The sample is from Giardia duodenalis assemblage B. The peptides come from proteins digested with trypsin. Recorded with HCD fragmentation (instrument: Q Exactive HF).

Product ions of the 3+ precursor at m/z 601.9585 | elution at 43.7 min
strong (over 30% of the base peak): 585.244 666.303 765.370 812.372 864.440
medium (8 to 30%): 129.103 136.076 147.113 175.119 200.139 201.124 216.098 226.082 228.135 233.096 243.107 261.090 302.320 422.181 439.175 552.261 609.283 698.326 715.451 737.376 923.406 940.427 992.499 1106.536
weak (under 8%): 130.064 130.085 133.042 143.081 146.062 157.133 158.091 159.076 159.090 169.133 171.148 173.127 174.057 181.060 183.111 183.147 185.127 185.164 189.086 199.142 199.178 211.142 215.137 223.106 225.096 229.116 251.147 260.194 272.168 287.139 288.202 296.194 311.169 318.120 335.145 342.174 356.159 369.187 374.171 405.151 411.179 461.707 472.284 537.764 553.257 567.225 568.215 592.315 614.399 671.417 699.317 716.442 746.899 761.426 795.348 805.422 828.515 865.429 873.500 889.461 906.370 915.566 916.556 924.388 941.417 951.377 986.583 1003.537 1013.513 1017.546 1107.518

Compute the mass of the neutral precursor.
Applying (m/z − 1.00728) × 3 yields 1802.854 Da.

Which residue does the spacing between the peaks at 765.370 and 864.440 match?
With a residue mass of 99.068, valine (V) matches the gap of 99.070.

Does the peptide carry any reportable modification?
Yes, the peptide is modified: acetylation on the N-terminus and carbamidomethylation on C14.

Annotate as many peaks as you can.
{"175.12": "y1", "335.15": "y2", "422.18": "y3", "585.24": "y4", "698.33": "y5", "812.37": "y6", "940.43": "y7", "174.06": "b1", "439.18": "b3", "552.26": "b4", "609.28": "b5", "666.30": "b6", "765.37": "b7", "864.44": "b8", "992.50": "b9", "1106.54": "b10", "158.09": "y1-NH3", "318.12": "y2-NH3", "405.15": "y3-NH3", "568.22": "y4-NH3", "795.35": "y6-NH3", "923.41": "y7-NH3", "146.06": "a1", "411.18": "a3", "737.38": "a7", "171.15": "int(VV-CO)", "199.14": "int(VV)", "200.14": "int(VQ-CO)", "228.14": "int(VQ)", "243.11": "int(QN)", "133.04": "imm C(cam)", "136.08": "imm Y"}

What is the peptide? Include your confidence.
1. [Acetyl]-MQHLGGVVQNIYSC[Carbamidomethyl]R (confidence 99%)